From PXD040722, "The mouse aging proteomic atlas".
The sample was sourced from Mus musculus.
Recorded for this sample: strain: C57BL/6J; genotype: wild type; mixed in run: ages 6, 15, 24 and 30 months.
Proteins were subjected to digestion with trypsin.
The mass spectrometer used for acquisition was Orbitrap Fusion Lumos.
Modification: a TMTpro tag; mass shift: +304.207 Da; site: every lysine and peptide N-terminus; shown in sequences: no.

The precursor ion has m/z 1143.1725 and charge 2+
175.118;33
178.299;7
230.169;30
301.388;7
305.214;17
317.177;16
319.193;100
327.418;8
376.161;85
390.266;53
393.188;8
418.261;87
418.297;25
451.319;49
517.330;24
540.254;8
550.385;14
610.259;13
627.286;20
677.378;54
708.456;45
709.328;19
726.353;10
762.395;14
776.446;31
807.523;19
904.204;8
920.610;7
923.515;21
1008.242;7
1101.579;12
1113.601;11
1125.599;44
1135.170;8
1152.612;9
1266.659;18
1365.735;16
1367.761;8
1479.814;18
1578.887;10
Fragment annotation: 677.378 b4 | 451.319 y1 | 708.456 y4 | 776.446 b5 | 418.297 b1 | 923.515 b6 | 807.523 y5 | 1266.659 b9 | 305.214 tag ion | 1365.735 b10 | 550.385 y2 | 1152.612 b8 | 920.610 y6
Proposed peptide: LGSDVFTQNVIVGTVK - very strong
Modifications: only the fixed ones
Mass error: +0.7 ppm
Intensity explained: 33%
Bond coverage: 11 of 15
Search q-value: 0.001
Protein match: Calcium-independent phospholipase A2-gamma (Pnpla8, Q8K1N1)
Protein positions: 503-518
Taxon: Mus musculus